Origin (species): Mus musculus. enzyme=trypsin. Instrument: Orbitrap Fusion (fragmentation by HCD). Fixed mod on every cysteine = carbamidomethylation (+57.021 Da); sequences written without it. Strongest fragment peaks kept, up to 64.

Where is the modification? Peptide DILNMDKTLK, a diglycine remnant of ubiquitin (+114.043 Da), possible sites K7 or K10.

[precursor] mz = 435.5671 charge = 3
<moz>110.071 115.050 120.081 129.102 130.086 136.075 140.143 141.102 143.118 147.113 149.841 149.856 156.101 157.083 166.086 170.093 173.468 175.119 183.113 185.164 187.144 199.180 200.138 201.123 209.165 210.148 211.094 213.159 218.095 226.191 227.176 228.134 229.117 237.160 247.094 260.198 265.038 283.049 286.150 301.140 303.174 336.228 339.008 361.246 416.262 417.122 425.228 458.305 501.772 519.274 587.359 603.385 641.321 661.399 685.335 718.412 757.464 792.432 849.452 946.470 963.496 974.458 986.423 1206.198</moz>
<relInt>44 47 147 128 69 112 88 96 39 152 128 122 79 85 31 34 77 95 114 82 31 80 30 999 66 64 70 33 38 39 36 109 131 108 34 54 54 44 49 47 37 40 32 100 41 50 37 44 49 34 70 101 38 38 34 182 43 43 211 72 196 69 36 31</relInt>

The modification must be on K7, not on K10, to fit y1 at 147.113, y2 at 260.198 and y3 at 361.246. The peptide is DILNMDK[+114.0429]TLK; the site is K7.

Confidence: very strong, 99%
Explained peaks:
y1-H2O	129.10
y1-NH3	130.09
y1	147.11
int IL-CO	199.18
int LN-CO	200.14
a2	201.12
int IL	227.18
int LN	228.13
b2	229.12
y2	260.20
y3	361.25
y6++	425.23
y4	603.39
y5	718.41
y6	849.45
y7-NH3	946.47
y7	963.50